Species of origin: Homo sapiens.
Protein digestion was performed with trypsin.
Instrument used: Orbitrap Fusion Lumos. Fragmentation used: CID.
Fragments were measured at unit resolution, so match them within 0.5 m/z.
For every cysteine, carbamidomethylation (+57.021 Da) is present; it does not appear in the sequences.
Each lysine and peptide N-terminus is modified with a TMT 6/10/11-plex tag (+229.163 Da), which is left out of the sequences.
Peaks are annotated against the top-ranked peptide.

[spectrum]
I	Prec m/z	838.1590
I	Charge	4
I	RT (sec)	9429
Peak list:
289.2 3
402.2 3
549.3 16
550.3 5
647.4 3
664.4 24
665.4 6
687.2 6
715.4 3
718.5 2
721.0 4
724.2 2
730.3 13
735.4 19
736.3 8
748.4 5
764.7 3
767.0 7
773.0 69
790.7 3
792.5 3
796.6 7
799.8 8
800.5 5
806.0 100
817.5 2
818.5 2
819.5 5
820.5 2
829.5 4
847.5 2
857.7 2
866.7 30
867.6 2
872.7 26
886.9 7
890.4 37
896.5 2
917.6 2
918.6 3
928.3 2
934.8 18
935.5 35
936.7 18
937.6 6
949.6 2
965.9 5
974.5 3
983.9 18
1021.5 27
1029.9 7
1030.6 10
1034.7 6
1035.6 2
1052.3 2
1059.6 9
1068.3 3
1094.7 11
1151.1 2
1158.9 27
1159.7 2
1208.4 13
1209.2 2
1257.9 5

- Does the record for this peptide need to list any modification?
  No reportable modification.

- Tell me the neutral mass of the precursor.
  Neutral mass = 4 × (m/z − 1.00728) = 3348.607 Da.

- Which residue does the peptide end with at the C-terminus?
  Arginine, R.

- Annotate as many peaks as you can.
  289.2  y2
402.2  y3
549.3  y4
550.3  y4 M+1
664.4  y5
665.4  y5 M+1
721.0  b10^2
730.3  b17^3 or y13-H2O^2
735.4  y6
736.3  y6 M+1
773.0  b18^3
796.6  b5
806.0  b19^3
819.5  y7-NH3
820.5  y7-NH3 M+1
847.5  y15^2
872.7  b21^3
917.6  y8-H2O
918.6  y8-NH3
934.8  b23^3
935.5  y8
936.7  y8 M+1
983.9  b24^3
1034.7  y9
1035.6  y9 M+1
1059.6  b26^3
1094.7  b17^2
1158.9  b18^2
1208.4  b19^2

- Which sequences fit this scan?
  HVCLGFVHNFSEDTGEEQVVTADFINR - confident

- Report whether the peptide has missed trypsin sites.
  No site was missed.